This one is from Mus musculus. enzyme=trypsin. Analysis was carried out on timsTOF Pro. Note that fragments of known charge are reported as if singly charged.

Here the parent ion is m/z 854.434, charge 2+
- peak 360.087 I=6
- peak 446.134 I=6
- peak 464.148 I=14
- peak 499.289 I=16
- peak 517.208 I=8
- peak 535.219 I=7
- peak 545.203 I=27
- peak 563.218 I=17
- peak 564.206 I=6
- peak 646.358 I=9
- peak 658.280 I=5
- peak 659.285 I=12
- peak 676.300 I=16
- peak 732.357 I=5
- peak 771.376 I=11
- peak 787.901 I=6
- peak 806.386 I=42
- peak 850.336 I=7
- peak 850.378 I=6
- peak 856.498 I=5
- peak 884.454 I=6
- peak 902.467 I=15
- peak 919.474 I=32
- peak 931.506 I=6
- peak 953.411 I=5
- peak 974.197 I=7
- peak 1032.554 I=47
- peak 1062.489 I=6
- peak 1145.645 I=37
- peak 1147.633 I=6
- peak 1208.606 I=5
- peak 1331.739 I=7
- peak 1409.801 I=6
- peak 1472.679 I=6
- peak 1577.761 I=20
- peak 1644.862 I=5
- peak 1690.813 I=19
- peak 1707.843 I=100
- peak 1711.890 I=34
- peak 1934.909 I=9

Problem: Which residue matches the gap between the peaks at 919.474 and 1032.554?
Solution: The peaks are 113.080 apart, matching leucine or isoleucine (L/I) with residue mass 113.084.

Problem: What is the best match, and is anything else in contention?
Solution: DNM(ox)SVILIC(cam)FPSAPK
Confidence: 90%
Lower-ranked matches: nothing close

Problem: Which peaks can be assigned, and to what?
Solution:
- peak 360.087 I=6 b3-NH3
- peak 446.134 I=6 b4-H2O
- peak 464.148 I=14 b4
- peak 499.289 I=16 y5
- peak 517.208 I=8 ?
- peak 535.219 I=7 a5
- peak 545.203 I=27 b5-H2O
- peak 563.218 I=17 b5
- peak 564.206 I=6 ?
- peak 646.358 I=9 y6
- peak 658.280 I=5 b6-H2O
- peak 659.285 I=12 ?
- peak 676.300 I=16 b6
- peak 732.357 I=5 ?
- peak 771.376 I=11 b7-H2O
- peak 787.901 I=6 y14-H2O++
- peak 806.386 I=42 y7
- peak 850.336 I=7 ?
- peak 850.378 I=6 ?
- peak 856.498 I=5 ?
- peak 884.454 I=6 b8-H2O
- peak 902.467 I=15 b8
- peak 919.474 I=32 y8
- peak 931.506 I=6 ?
- peak 953.411 I=5 ?
- peak 974.197 I=7 ?
- peak 1032.554 I=47 y9
- peak 1062.489 I=6 b9
- peak 1145.645 I=37 y10
- peak 1147.633 I=6 ?
- peak 1208.606 I=5 ?
- peak 1331.739 I=7 y12
- peak 1409.801 I=6 ?
- peak 1472.679 I=6 ?
- peak 1577.761 I=20 ?
- peak 1644.862 I=5 ?
- peak 1690.813 I=19 ?
- peak 1707.843 I=100 precursor
- peak 1711.890 I=34 ?
- peak 1934.909 I=9 ?

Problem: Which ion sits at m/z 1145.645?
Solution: Assignment for m/z 1145.645: y10, i.e. the last 10 residues (ILICFPSAPK), charge 1+.

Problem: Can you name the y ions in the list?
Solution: y5, y6, y7, y8, y9, y10 and y12.